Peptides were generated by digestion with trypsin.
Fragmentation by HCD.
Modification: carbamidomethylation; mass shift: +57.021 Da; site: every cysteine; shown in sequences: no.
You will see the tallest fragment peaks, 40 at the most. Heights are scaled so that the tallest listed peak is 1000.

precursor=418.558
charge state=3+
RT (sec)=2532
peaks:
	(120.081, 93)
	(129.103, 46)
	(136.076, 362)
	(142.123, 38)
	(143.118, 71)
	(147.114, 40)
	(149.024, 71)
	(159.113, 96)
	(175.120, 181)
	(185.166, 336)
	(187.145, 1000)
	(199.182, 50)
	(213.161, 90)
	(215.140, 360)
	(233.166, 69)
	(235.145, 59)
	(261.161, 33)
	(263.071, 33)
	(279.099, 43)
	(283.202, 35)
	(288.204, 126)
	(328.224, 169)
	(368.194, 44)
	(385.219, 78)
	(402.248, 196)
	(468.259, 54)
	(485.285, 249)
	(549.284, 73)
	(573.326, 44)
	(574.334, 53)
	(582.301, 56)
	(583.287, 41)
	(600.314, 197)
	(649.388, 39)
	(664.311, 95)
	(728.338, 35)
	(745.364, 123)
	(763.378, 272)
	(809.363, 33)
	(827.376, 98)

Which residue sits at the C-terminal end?
The residue is arginine (R).

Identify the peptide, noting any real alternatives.
TLLVYDM[+15.9949]NLR
Match confidence: very strong, 99%

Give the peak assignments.
  136.08 imm. Y
  175.12 y1
  185.17 internal LV-CO
  187.15 a2
  213.16 internal LV
  215.14 b2
  263.07 internal DM[+15.9949]
  279.10 internal YD
  288.20 y2
  328.22 b3
  385.22 y3-NH3
  402.25 y3
  485.29 y4-CH4SO
  549.28 y4
  600.31 y5-CH4SO
  664.31 y5
  763.38 y6-CH4SO
  809.36 y6-H2O
  827.38 y6

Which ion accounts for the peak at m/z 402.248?
The signal at m/z 402.248 corresponds to y3, namely the last 3 residues (NLR), charge 1+.

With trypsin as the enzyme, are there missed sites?
Missed cleavages: none.